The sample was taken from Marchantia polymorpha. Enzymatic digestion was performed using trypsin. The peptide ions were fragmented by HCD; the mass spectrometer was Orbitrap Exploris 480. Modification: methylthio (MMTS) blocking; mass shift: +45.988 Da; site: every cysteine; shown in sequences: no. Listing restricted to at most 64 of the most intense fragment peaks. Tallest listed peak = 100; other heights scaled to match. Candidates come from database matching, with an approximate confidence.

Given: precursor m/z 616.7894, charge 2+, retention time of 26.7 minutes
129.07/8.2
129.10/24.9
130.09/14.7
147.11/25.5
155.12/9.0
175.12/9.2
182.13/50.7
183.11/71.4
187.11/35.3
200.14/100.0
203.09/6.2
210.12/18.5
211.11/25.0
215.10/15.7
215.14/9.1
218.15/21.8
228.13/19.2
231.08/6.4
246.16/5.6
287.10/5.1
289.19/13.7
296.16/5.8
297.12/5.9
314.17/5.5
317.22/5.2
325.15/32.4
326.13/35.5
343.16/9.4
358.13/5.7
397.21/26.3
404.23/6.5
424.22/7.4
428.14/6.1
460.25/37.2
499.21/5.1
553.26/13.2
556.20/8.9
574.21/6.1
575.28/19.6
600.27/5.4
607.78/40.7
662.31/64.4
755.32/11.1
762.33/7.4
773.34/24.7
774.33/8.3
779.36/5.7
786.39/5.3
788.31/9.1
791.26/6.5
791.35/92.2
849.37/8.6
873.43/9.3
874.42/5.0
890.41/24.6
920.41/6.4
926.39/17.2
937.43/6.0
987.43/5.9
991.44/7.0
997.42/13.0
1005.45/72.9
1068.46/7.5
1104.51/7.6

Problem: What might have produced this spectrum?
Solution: QVDVESDGNAAK
Probability correct: 99%

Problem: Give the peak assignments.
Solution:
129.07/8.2 ?
129.10/24.9 y1-18
130.09/14.7 y1-17
147.11/25.5 y1
155.12/9.0 ?
175.12/9.2 ?
182.13/50.7 ?
183.11/71.4 ?
187.11/35.3 internal VD-28
200.14/100.0 a2
203.09/6.2 ?
210.12/18.5 b2-18
211.11/25.0 b2-17
215.10/15.7 internal VD
215.14/9.1 ?
218.15/21.8 y2
228.13/19.2 b2
231.08/6.4 ?
246.16/5.6 ?
287.10/5.1 internal DGN
289.19/13.7 y3
296.16/5.8 ?
297.12/5.9 ?
314.17/5.5 internal VDV
317.22/5.2 ?
325.15/32.4 b3-18
326.13/35.5 b3-17
343.16/9.4 b3
358.13/5.7 internal DGNA
397.21/26.3 ?
404.23/6.5 ?
424.22/7.4 b4-18
428.14/6.1 ?
460.25/37.2 y5
499.21/5.1 ?
553.26/13.2 b5-18
556.20/8.9 ?
574.21/6.1 ?
575.28/19.6 y6
600.27/5.4 ?
607.78/40.7 precursor-18^2+
662.31/64.4 y7
755.32/11.1 b7-18
762.33/7.4 ?
773.34/24.7 ?
774.33/8.3 y8-17
779.36/5.7 ?
786.39/5.3 ?
788.31/9.1 ?
791.26/6.5 ?
791.35/92.2 y8
849.37/8.6 ?
873.43/9.3 ?
874.42/5.0 ?
890.41/24.6 y9
920.41/6.4 ?
926.39/17.2 b9-18
937.43/6.0 ?
987.43/5.9 y10-18
991.44/7.0 ?
997.42/13.0 b10-18
1005.45/72.9 y10
1068.46/7.5 b11-18
1104.51/7.6 y11

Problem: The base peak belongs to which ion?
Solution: The peak at m/z 200.14 is a2: the first 2 residues (QV), charge 1+, minus CO.

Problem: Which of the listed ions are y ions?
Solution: y1, y2, y3, y5, y6, y7, y8, y9, y10 and y11.

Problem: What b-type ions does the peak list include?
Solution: b2 and b3.

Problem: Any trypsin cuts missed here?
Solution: It has none.